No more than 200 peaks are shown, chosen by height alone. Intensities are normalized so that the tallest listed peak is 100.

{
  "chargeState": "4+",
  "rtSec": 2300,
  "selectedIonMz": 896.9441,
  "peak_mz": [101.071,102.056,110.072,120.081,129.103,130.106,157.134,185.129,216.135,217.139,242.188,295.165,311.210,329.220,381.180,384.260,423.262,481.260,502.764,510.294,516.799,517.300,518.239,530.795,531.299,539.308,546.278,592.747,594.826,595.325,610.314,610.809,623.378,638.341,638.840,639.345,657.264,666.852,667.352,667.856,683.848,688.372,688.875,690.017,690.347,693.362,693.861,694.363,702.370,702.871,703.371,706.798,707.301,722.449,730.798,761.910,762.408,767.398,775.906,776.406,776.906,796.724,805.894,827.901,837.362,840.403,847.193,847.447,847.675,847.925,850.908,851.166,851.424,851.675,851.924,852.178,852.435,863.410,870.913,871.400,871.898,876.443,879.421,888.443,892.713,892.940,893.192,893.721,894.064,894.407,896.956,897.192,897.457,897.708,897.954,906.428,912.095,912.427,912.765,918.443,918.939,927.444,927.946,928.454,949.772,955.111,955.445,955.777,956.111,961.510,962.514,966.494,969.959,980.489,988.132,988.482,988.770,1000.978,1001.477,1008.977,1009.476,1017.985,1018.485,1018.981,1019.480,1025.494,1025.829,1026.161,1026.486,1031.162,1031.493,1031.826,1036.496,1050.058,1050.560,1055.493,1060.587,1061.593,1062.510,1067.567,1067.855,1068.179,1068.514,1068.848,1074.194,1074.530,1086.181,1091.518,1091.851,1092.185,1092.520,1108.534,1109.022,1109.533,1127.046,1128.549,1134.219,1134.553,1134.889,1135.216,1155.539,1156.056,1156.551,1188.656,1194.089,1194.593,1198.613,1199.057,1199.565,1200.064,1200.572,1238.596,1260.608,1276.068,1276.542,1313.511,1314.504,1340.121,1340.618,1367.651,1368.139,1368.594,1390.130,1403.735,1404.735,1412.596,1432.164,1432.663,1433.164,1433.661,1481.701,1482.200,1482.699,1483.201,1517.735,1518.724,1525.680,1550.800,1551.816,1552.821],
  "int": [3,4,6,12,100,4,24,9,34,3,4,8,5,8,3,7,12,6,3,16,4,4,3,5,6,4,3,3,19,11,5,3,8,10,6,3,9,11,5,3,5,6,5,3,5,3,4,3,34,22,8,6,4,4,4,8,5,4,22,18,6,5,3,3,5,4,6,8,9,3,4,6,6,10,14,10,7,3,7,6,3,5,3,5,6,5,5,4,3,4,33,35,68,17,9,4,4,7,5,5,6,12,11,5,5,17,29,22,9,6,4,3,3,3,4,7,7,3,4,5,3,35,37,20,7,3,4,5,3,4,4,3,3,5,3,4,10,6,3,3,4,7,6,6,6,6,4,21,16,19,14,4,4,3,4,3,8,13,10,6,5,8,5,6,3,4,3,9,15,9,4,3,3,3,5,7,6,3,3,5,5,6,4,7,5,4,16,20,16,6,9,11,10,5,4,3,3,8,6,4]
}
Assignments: 295.165 [y2]; 423.262 [y3]; 510.294 [y4]; 623.378 [y5]; 722.449 [y6]; 1067.567 [y9]; 1198.613 [y10]; 1517.735 [y13]; 827.901 [y14++]; 1017.985 [y18++]; 1091.518 [y19++]; 1127.046 [y20++]; 1155.539 [y21++]; 1199.057 [y22++]; 918.443 [y25+++]; 1067.855 [y28+++]; 1134.219 [y30+++]; 850.908 [y30++++]; 185.129 [b2]; 384.260 [b4]; 961.510 [b8]; 481.260 [b8++]; 1060.587 [b9]; 530.795 [b9++]; 1188.656 [b10]; 594.826 [b10++]; 638.341 [b11++]; 666.852 [b12++]; 1403.735 [b13]; 702.370 [b13++]; 1550.800 [b14]; 775.906 [b14++]; 690.017 [b19+++]; 1194.089 [b22++]; 1367.651 [b25++]; 912.095 [b25+++]; 1432.164 [b26++]; 955.111 [b26+++]; 1481.701 [b27++]; 988.132 [b27+++]; 1008.977 [y18-H2O++]; 693.362 [b13-H2O++]; 693.861 [b13-NH3++]; 767.398 [b14-NH3++]; 157.134 [a2]; 216.135 [internal SK]; 242.188 [internal LK]; 311.210 [internal LSK-H2O]; 329.220 [internal LSK]; 381.180 [internal PGPE]; 518.239 [internal PGPEH]; 101.071 [immonium Q]; 102.056 [immonium E]; 110.072 [immonium H]; 120.081 [immonium F]; 217.139 [internal SK isotope]; 531.299 [b9++ isotope]; 595.325 [b10++ isotope]; 638.840 [b11++ isotope]; 639.345 [b11++ 2nd isotope]; 667.352 [b12++ isotope]; 667.856 [b12++ 2nd isotope]; 690.347 [b19+++ isotope]; 694.363 [b13-NH3++ isotope]; 702.871 [b13++ isotope]; 703.371 [b13++ 2nd isotope]; 776.406 [b14++ isotope]; 776.906 [b14++ 2nd isotope]; 851.166 [y30++++ isotope]; 851.424 [y30++++ 2nd isotope]; 851.675 [y30++++ 3rd isotope]; 912.427 [b25+++ isotope]; 912.765 [b25+++ 2nd isotope]; 955.445 [b26+++ isotope]; 955.777 [b26+++ 2nd isotope]; 956.111 [b26+++ 3rd isotope]; 962.514 [b8 isotope]; 1009.476 [y18-H2O++ isotope]; 1018.485 [y18++ isotope]; 1018.981 [y18++ 2nd isotope]; 1019.480 [y18++ 3rd isotope]; 1061.593 [b9 isotope]; 1134.553 [y30+++ isotope]; 1134.889 [y30+++ 2nd isotope]; 1135.216 [y30+++ 3rd isotope]; 1194.593 [b22++ isotope]; 1199.565 [y22++ isotope]; 1200.064 [y22++ 2nd isotope]; 1200.572 [y22++ 3rd isotope]; 1404.735 [b13 isotope]; 1432.663 [b26++ isotope]; 1433.164 [b26++ 2nd isotope]; 1433.661 [b26++ 3rd isotope]; 1482.200 [b27++ isotope]; 1482.699 [b27++ 2nd isotope]; 1483.201 [b27++ 3rd isotope]; 1551.816 [b14 isotope]; 1552.821 [b14 2nd isotope]
Rank 1: ALKAYREEVQSGAFPGPEHGFDMSEEVLSKLY
Reliability: 99%
Modifications: none | Precursor mass error: +5.0 ppm | Intensity explained: 54% | Bonds covered: 20 of 31 | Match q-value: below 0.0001 | Measured neutral mass: 3583.747 Da | Stretches of unproven order: A1-L2, K3-A4, Y5-E7, P15-E18, G20-D22, S24-E25, L31-Y32

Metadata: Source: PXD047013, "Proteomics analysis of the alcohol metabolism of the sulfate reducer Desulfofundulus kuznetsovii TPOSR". Origin (species): Desulfofundulus sp. TPOSR. Experimental condition: strain: TPOSR (DSM 110707); genome: GCF_011393055.1; material: cells; treatment: lactate (20 mM) as electron donor; time: mid-exponential phase. Protein cleavage by trypsin. Acquisition: HCD on Orbitrap Exploris 480.